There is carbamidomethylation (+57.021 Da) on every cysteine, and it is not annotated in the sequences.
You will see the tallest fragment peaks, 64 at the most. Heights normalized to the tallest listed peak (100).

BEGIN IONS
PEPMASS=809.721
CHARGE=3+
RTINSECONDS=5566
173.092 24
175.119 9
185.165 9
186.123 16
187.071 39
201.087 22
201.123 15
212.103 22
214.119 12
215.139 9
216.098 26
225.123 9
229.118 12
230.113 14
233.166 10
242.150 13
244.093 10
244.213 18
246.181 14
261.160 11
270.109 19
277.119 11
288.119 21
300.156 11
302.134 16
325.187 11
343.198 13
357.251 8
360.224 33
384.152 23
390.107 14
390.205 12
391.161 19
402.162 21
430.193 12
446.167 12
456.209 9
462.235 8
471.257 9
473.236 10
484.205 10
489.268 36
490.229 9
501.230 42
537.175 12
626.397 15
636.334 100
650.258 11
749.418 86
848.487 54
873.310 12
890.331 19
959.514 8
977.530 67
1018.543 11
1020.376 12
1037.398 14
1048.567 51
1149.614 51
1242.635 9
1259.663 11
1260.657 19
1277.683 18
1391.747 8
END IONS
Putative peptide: DATNVDNCFLQTAEVIFENVK
Match confidence: 0.99
PTMs: only the fixed ones
Monoisotopic mass: 2426.1424 Da
Explained intensity: 88%
Bond coverage: 16 of 20
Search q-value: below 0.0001
Neutral mass: 2426.141 Da
Interpreted peaks:
636.33  y5
749.42  y6
977.53  y8
848.49  y7
1149.61  y10
1048.57  y9
501.23  b5
187.07  b2
489.27  y4
360.22  y3
216.10  int(TN)
173.09  int(AT)
384.15  b4-H2O
201.09  int(AE)
212.10  int(QT-H2O)
288.12  b3
402.16  b4
391.16  int(FEN)
890.33  b8
270.11  b3-H2O
1260.66  y11-NH3
1277.68  y11
186.12  int(NV-CO)
302.13  int(TAE)
201.12  int(EV-CO)
1037.40  b9
390.11  int(DNC)
230.11  int(QT)
246.18  y2
242.15  int(LQ)
343.20  y3-NH3
229.12  int(EV)
1020.38  b9-NH3
214.12  int(NV)
537.18  int(DNCF)
430.19  int(TNVD)
390.21  int(IFE)
873.31  b8-NH3
300.16  int(AEV)
1259.66  y11-H2O
277.12  int(FE)
261.16  int(FL)
233.17  int(FL-CO)
244.09  int(EN)
484.21  b5-NH3
473.24  a5
471.26  y4-H2O
490.23  int(FENV)
959.51  y8-H2O

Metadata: Biological source: Entamoeba histolytica HM-1:IMSS. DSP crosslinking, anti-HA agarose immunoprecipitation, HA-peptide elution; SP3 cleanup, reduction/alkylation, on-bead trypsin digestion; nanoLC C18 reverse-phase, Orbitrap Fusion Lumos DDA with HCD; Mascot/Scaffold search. The sample: strain: HM-1:IMSS; material: trophozoites; genotype: empty vector (pEhEx-HA mock); treatment: DSP crosslinking; medium: BIS medium; extract: anti-HA co-immunoprecipitation eluate. Enzymatic digestion was performed using trypsin. Tandem mass spectra were obtained on Orbitrap Fusion Lumos.